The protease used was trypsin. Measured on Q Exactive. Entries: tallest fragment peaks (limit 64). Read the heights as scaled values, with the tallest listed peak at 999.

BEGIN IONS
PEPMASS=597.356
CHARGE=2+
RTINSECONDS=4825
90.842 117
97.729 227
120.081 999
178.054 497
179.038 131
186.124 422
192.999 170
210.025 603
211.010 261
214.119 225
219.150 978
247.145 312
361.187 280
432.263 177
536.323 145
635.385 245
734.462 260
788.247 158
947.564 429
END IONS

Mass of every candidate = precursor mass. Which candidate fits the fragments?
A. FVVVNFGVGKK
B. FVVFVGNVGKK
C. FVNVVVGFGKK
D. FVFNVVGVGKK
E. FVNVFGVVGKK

Candidate C.

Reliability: near certain, 99%
Explained peaks: 120.081 = imm. F, 186.124 = internal-GK, 214.119 = internal-VN, 219.150 = a2, 247.145 = b2, 361.187 = b3, 536.323 = y5, 635.385 = y6, 734.462 = y7, 947.564 = y9